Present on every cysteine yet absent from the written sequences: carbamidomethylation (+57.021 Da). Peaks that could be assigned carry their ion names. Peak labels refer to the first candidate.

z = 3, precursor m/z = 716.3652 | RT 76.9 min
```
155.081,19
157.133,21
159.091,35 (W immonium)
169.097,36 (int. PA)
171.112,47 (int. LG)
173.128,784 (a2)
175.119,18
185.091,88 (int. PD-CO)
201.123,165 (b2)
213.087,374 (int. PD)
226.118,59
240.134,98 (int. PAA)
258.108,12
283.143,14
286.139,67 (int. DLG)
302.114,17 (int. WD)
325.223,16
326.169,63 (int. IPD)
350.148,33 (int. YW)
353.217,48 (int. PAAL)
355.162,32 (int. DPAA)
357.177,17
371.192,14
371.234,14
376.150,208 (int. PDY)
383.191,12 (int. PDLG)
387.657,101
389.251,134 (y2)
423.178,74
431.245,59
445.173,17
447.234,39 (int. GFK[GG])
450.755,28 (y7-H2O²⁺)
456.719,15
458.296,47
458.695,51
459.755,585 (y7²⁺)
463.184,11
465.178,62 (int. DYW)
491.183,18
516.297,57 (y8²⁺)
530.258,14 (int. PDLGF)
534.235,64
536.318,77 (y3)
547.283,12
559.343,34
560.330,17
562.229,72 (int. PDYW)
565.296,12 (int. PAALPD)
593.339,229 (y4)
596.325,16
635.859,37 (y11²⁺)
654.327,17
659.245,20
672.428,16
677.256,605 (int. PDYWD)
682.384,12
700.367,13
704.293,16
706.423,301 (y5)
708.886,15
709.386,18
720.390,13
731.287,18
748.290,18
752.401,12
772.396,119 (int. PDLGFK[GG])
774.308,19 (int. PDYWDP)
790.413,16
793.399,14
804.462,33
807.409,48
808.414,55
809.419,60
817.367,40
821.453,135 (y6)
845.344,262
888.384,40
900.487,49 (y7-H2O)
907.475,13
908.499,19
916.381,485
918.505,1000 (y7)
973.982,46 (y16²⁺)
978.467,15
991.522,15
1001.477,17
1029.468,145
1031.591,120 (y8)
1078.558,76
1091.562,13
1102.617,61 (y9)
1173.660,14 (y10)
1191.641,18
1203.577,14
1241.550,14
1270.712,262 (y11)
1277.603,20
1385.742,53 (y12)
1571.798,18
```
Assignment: SIPDYWDPAALPDLGFK[GG]K
Confidence: tentative
Next best: SIPDYWDPAALPDLGFKK[GG] (tentative)
The peaks do not settle the modification site.
Protein's organism: Mus musculus; Observed mass: 2146.074 Da

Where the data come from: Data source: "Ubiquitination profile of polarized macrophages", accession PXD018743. Biological source: Mus musculus. Protease: trypsin. The measurements used Q Exactive as the mass spectrometer and HCD for fragmentation.